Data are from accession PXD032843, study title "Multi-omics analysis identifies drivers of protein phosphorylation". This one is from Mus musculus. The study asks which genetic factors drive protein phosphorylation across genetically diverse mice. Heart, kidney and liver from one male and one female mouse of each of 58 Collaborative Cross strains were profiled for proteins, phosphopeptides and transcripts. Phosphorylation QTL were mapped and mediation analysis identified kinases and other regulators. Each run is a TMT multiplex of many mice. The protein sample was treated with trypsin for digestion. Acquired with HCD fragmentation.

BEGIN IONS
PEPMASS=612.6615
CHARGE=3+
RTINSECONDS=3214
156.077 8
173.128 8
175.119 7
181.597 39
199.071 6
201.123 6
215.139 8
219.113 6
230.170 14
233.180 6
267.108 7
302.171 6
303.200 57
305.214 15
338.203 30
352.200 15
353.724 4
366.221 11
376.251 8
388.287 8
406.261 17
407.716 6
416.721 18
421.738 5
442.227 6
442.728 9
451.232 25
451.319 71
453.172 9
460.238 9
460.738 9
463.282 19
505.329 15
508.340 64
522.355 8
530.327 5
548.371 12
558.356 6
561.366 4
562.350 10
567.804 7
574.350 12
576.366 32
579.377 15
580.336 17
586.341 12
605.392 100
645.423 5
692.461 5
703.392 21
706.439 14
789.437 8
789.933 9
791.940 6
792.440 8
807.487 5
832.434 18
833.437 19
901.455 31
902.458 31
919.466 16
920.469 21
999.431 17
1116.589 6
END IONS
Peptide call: [+304.2071]-TQNPSSQNTSRRR
Probability correct: 99%
PTMs: a TMTpro tag on the N-terminus
Calculated monoisotopic mass: 1834.9683 Da
Explained intensity: 20%
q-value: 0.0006
Protein: KAT8 regulatory NSL complex subunit 1-like protein (Kansl1l, Q5DTI6)
Residues: 755-767
Peak labels: 175.119 is y1+; 305.214 is intact tag; 338.203 is y5++; 406.261 is b1+; 574.350 is y4+; 789.437 is y6+; 832.434 is b5+; 833.437 is b5+ iso1; 901.455 is b6-H2O+; 902.458 is b6-NH3+; 919.466 is b6+